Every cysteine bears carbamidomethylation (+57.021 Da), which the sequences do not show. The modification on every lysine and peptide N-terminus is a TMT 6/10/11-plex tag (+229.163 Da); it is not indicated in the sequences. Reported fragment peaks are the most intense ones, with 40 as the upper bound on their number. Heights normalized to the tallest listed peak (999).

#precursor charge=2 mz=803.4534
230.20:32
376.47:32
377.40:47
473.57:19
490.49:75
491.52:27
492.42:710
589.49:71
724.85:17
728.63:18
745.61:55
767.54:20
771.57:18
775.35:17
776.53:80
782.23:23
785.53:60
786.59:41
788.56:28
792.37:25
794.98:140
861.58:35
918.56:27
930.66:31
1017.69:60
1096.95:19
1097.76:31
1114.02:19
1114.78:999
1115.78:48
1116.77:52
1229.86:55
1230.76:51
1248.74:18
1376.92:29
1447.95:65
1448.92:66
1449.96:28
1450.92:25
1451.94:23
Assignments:
376.47: y1
490.49: y2
745.61: y5
930.66: y7
1114.78: y9
1229.86: y10
377.40: b1
492.42: b2
861.58: b6
918.56: b7
1116.77: b9
1230.76: b10
728.63: y5-17
1097.76: y9-17
491.52: y2 iso1
1115.78: y9 iso1
ID: FDPSGQGVVNK
Chance of being right: 99%
Modifications: only the fixed ones
Formula: C66[13C]8H118N16[15N]2O21
Error: -0.3 ppm
Matched intensity: 71%
Source protein: Myosin regulatory light chain 2, atrial isoform (Myl7, Q9QVP4)
Organism: Mus musculus
Termini: one end was not made by the enzyme

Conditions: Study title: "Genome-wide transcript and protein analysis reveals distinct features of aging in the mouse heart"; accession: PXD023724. Organism: Mus musculus. The sample: strain: Diversity Outbred; material: heart; mixed in run: 10 mice of ages 6, 12 and 18 months, both sexes. Digestion enzyme: trypsin. Fragmentation: CID; instrument: Orbitrap Fusion. Low-resolution MS/MS; allow 0.5 m/z on fragment masses.